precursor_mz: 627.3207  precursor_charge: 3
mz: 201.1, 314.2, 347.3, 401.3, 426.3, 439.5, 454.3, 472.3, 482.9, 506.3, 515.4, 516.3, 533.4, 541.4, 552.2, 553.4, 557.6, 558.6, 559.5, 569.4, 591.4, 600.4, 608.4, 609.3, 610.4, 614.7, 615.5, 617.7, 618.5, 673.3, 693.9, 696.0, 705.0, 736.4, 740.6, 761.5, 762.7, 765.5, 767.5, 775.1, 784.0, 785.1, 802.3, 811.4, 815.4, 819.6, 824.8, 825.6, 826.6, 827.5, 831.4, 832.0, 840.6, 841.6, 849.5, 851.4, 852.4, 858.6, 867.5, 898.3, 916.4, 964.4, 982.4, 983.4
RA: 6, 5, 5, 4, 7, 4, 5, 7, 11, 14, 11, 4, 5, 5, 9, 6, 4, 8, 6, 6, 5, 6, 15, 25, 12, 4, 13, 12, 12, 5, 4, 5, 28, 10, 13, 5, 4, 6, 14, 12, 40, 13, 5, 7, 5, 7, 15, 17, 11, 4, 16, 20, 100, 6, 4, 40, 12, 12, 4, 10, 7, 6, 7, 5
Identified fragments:
b2	201.1
b3	314.2
y3	347.3
b4	401.3
b5-H2O	454.3
b5	472.3
y8 2+	482.9
b10-H2O 2+	506.3
b10 2+	515.4
y9 2+	533.4
b6	569.4
y5-NH3	591.4
y5	608.4
b13 2+	693.9
y12 2+	705.0
y6	736.4
y13 2+	740.6
b14 2+	767.5
y14-H2O 2+	775.1
y14 2+	784.0
b8	815.4
y15-H2O 2+	831.4
y15 2+	840.6
y7	851.4
y7 isotope	852.4
b16-H2O 2+	858.6
b16 2+	867.5
b9	916.4
y8	964.4
Shortlist:
1. SLLSAPDMTLDQNFSLK | 99%
Theoretical neutral mass: 1878.9397 Da; Error: +0.3 ppm; Precursor neutral mass: 1878.940 Da; Residues the ladder does not order: S1-L2, D7-M8, S15-L16

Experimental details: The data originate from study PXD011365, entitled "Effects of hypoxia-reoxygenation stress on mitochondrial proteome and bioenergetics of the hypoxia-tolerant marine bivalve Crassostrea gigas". Organism: Magallana gigas. The sample: material: gill mitochondria; extract: phosphoprotein-enriched mitochondrial proteins. Digestion of the proteins employed trypsin. Expect fragment mass errors of up to 0.5 m/z.